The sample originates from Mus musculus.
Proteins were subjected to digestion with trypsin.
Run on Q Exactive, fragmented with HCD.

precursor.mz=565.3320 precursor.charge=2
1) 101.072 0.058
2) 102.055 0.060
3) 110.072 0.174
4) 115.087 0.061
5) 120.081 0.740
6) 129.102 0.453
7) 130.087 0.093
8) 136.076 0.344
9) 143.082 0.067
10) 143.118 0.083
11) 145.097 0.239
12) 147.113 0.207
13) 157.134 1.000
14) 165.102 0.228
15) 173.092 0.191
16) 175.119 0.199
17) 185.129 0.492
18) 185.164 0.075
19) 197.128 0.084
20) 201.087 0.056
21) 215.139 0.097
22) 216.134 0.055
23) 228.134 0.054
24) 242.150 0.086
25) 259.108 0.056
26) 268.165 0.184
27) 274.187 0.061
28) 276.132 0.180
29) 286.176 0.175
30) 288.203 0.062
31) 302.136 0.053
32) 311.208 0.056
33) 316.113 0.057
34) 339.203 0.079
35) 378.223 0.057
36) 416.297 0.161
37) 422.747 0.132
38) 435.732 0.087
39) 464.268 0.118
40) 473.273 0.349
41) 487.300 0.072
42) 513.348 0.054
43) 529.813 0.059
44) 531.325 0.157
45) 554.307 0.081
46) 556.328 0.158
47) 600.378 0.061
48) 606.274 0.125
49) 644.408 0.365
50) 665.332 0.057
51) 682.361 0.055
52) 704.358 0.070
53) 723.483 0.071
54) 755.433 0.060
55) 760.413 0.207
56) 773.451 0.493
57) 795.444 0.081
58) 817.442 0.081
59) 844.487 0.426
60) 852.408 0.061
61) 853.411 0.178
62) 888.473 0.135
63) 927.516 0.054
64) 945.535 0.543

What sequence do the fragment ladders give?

The precursor's neutral mass is 1128.649 Da, given m/z 565.3320 and charge 2+.

From the C-terminus, the y series, with water plus one proton (19.018) as its origin:
y1 147.113: +128.095 = K
y3 416.297: +269.184 = maybe L/I + R; order not shown
y4 531.325: +115.028 = D
y5 644.408: +113.083 = L/I
y6 773.451: +129.043 = E
y7 844.487: +71.036 = A
y8 945.535: +101.048 = T
What is left from the last y ion to MH+: 184.12 = maybe A + L/I; order not shown

b ions, from the N-terminus, starting at a proton (1.007):
b2 185.129: +184.122 = maybe A + L/I; order not shown
b3 286.176: +101.047 = T

So far the sequence reads [184.122 Da]TAELD[269.184 Da]K, with masses in place of the unread parts. Each L may be isoleucine.

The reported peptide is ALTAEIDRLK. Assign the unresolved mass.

184.122 Da is AL, whose residues add up to 184.121.
269.184 Da is RL, whose residues add up to 269.185.
Peptide mass: 1128.650 Da (calculated).

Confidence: 0.99
Peak labels: {"102.055": "imm E", "129.102": "y1-H2O", "130.087": "y1-NH3", "145.097": "TA-CO internal", "147.113": "y1", "157.134": "a2", "173.092": "TA internal", "185.129": "b2", "197.128": "LT-H2O internal", "201.087": "AE internal", "215.139": "LT internal", "268.165": "b3-H2O", "286.176": "b3", "302.136": "TAE internal", "339.203": "b4-H2O", "378.223": "y6-H2O++", "416.297": "y3", "422.747": "y7++", "464.268": "y8-H2O++", "473.273": "y8++", "529.813": "y9++", "531.325": "y4", "556.328": "prec-H2O++", "644.408": "y5", "755.433": "y6-H2O", "773.451": "y6", "844.487": "y7", "927.516": "y8-H2O", "945.535": "y8"}